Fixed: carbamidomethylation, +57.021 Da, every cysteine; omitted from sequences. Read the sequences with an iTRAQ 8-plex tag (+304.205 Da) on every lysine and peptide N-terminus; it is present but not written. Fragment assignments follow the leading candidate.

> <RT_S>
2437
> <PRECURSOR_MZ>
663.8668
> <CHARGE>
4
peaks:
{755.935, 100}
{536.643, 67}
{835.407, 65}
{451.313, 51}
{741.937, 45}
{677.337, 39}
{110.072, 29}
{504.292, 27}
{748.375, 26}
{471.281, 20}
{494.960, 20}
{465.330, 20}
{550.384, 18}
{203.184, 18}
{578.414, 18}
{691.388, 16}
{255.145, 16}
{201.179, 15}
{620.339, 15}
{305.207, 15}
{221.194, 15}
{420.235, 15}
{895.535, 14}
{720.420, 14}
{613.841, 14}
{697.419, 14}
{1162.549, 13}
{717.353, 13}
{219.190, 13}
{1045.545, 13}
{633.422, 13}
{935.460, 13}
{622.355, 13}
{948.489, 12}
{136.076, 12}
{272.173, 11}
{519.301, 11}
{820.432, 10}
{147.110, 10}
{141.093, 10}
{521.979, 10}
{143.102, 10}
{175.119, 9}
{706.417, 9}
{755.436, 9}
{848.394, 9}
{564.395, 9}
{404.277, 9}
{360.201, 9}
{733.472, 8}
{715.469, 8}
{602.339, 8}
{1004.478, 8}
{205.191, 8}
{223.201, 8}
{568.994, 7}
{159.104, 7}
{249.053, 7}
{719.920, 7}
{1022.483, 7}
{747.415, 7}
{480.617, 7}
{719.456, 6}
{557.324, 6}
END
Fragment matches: 136.076 immonium Y; 175.119 y1; 255.145 y2-NH3; 272.173 y2; 360.201 b3^2; 480.617 b10^3; 504.292 b11^3; 536.643 b12^3; 568.994 b13^3; 613.841 b8-NH3^2; 622.355 b8^2; 677.337 y6; 720.420 b10^2; 747.415 b11-NH3^2; 748.375 y7; 755.935 b11^2; 835.407 y8; 948.489 y9; 1045.545 y10
Assignment: REEAPSLRPVAPPISAGGYQPR
How sure: secure, 99%
Modifications: only the fixed ones | Monoisotopic mass: 2651.4450 Da | Precursor mass error: -2.6 ppm | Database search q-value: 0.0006 | Residues whose order the peaks leave open: R1-E3, A4-R8, P9-V10, G17-Q20

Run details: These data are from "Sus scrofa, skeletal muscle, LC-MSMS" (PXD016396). Sample origin: Sus scrofa domesticus. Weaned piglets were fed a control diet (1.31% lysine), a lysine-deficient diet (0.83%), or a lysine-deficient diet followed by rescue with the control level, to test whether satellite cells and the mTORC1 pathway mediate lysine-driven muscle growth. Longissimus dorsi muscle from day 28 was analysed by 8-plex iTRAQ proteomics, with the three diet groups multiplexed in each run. Sample details: run type: fraction series; strain: Duroc x Landrace x Large White crossbred; material: longissimus dorsi skeletal muscle; multiplexed diets: control (1.31% lysine), lysine deficiency (0.83% lysine), lysine rescue, pooled reference; fraction: 8. The protease used was trypsin. Acquired on Orbitrap Fusion with HCD.